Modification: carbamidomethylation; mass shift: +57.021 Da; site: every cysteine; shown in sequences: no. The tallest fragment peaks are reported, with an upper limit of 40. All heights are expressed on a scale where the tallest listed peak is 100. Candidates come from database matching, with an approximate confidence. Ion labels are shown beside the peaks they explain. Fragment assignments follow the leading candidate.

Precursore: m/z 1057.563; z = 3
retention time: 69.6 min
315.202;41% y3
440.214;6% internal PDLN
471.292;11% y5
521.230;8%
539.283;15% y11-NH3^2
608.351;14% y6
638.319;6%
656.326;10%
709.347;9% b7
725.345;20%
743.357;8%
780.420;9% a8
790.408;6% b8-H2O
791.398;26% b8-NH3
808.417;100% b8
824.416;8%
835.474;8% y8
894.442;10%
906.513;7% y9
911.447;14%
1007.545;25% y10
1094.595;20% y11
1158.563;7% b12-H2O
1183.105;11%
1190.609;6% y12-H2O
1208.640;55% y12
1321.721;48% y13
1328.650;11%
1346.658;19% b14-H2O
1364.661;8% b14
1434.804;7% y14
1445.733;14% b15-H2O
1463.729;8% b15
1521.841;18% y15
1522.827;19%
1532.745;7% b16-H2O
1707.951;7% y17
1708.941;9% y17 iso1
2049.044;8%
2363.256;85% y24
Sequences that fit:
  APTPDLNVPPSSSTVSVSIINSTANIHGVPAK, 0.90
Modifications: none | Molecular formula: C138H228N38O47 | Bonds covered: 15 of 31 | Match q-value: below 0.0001 | Protein: Metallo-beta-lactamase domain-containing protein (SMACR_07719, A0A8S8ZB48) | Position in protein: 2-33 | Taxon: Sordaria macrospora | Order not fixed by the main ion series: A1-N7, P9-T14, S16-V17, N25-I26, G28-V29, P30-K32

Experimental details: The biological source of the sample is Sordaria macrospora. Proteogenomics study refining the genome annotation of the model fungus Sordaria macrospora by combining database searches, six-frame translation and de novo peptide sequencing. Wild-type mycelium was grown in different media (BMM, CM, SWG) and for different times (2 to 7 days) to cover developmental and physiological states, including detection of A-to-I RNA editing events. Experimental condition: strain: R19027 (wild type); genotype: wild type; genome: PRJNA391581; material: mycelium; time: 7 days; medium: BMM liquid medium; method: trypsin digestion, pH 8. The sample was digested using trypsin.